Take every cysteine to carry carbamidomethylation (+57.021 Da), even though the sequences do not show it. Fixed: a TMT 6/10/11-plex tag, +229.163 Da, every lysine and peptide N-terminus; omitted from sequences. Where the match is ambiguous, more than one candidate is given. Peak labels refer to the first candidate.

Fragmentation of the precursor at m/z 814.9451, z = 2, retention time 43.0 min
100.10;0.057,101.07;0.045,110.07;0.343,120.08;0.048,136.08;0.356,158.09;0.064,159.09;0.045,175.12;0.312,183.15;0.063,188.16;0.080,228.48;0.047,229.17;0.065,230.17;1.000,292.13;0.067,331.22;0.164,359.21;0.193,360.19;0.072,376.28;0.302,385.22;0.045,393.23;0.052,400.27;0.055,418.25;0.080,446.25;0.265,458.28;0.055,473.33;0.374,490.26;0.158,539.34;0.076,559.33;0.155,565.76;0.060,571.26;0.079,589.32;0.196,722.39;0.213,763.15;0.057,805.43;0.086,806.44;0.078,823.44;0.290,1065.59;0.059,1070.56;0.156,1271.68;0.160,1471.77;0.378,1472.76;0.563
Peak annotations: 230.17 = tag ion | 136.08 = imm(Y) | 175.12 = y1+ | 823.44 = b5+ | 446.25 = b2+ | 722.39 = b4+ | 359.21 = b1+ | 331.22 = a1+ | 1070.56 = y8+ | 559.33 = b3+ | 805.43 = b5-H2O+ | 418.25 = a2+ | 158.09 = y1-NH3+ | 101.07 = imm(Q) | 385.22 = y3-NH3+
Peptide: ESIYTIQYNIR (prob. 0.99)
Mods: only the fixed ones
Monoisotopic mass: 1627.8773 Da
Mass error: -1.0 ppm
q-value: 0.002
Observed mass: 1627.876 Da

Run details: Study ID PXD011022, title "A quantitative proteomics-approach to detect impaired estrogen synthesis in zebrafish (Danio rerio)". Sampled organism(s): Danio rerio. Sample details: material: testis; time: 21 days exposure. The proteins underwent trypsin digestion. Which instrument? Q Exactive.